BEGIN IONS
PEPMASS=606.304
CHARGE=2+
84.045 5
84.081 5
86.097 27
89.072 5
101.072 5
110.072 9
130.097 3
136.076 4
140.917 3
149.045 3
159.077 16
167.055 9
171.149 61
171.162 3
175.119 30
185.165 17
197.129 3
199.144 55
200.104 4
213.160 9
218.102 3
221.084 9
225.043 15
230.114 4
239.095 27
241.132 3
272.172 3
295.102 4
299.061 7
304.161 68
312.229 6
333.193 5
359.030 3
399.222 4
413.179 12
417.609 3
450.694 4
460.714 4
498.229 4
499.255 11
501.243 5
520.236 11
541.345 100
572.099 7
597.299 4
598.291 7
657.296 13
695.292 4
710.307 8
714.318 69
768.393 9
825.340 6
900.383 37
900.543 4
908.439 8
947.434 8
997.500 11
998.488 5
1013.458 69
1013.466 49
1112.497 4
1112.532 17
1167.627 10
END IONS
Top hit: VVLE[+57.0215]GHTDER (leaning)
Precursor neutral mass: 1210.593 Da
Marked peaks:
| m/z | ion |
|---|---|
| 175.119 | y1 |
| 304.161 | y2 |
| 520.236 | y4 |
| 657.296 | y5 |
| 714.318 | y6 |
| 900.383 | y7 |
| 450.694 | y7(2+) |
| 1013.466 | y8 |
| 1112.532 | y9 |
| 199.144 | b2 |
| 312.229 | b3 |
| 908.439 | b8 |
| 498.229 | y8-H2O(2+) |
| 171.149 | a2 |
| 597.299 | parent-H2O(2+) |
| 185.165 | internal VL-CO |
| 213.160 | internal VL |
| 399.222 | internal VLE[+57.0215] |
| 84.045 | E-H2O immonium |
| 86.097 | L/I immonium |
| 110.072 | H immonium |

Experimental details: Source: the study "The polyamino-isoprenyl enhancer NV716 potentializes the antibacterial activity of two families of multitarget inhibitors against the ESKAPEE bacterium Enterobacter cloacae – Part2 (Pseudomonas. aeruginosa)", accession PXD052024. Sample organism: Pseudomonas aeruginosa BWHPSA046. Experimental condition: strain: PAO1; material: total cell lysate; extract: streptavidin enrichment of desthiobiotin-clicked proteins. Proteins were subjected to digestion with trypsin. Measurements were performed with Q Exactive Plus as the instrument. Multiply charged fragments may be listed at their singly charged m/z, since the data were charge-deconvoluted.